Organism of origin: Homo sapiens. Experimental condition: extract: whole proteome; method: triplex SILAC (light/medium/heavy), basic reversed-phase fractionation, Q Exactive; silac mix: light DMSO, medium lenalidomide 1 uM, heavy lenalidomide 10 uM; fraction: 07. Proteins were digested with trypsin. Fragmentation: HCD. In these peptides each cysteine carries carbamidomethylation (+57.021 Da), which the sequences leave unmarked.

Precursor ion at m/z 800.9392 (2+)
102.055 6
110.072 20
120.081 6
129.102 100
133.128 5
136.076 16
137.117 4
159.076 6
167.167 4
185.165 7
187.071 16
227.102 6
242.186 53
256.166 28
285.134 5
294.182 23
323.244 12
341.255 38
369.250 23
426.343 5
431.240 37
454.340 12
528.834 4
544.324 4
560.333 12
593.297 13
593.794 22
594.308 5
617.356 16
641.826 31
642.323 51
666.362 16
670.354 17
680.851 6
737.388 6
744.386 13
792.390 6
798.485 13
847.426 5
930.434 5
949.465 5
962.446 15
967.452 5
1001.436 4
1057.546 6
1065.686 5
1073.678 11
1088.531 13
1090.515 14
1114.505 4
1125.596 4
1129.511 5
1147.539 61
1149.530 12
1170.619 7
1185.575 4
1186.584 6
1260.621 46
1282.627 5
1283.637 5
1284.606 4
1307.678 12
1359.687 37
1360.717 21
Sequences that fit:
1) LKVIGQDSSEIHFK - 99%
Chemical formula: C72H117N19O22 | Calculated mass: 1599.8621 Da | Mass error: +1.1 ppm | Intensity explained: 55% | Order not fixed by the main ion series: S8-E10, F13-K14
Ion assignments:
mz,ion
129.102,y1-H2O
1147.539,y10
242.186,b2
1260.621,y11
341.255,b3
431.240,y3
1359.687,y12
294.182,y2
110.072,imm. H
962.446,y8
1090.515,y9
744.386,y13²⁺
323.244,b3-H2O
454.340,b4
1307.678,b12
1170.619,b11
1057.546,b10
102.055,imm. E
120.081,imm. F
847.426,y7
285.134,HF internal
426.343,a4
1129.511,y10-H2O
544.324,y4